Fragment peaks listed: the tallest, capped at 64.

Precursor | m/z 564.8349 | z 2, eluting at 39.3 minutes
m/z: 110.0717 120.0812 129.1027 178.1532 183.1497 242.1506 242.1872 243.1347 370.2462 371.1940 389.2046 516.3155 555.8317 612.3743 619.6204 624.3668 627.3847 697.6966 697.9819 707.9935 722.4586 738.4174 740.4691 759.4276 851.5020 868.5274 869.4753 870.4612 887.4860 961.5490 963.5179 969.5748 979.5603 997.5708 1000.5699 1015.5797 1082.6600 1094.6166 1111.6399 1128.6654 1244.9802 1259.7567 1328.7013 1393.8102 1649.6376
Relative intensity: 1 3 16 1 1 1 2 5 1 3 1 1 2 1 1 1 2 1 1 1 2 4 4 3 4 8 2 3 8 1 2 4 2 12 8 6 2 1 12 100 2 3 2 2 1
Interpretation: KLQEKIQEL
Chance of being right: 99%
Mods: none | Formula: C50H89N13O16 | Intensity explained: 71% | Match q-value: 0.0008 | From protein: Centromere-associated protein E (CENPE, Q02224) | Residues: 1817-1825 | Species: Homo sapiens
Explained peaks:
242.1872: b2
243.1347: y2-H2O
370.2462: b3
371.1940: y3-H2O
389.2046: y3
555.8317: parent-H2O++
612.3743: y5-H2O
627.3847: b5
722.4586: b6-H2O
740.4691: b6
759.4276: y6
851.5020: b7-NH3
868.5274: b7
869.4753: y7-H2O
870.4612: y7-NH3
887.4860: y7
969.5748: a8
979.5603: b8-H2O
997.5708: b8
1000.5699: y8
1128.6654: parent

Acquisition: Organism of origin: Homo sapiens. Sample conditions: strain: HCT116; material: colon cancer cells. The experiment did not involve protease digestion of the sample. Mass spectrometer used: Orbitrap Fusion Lumos.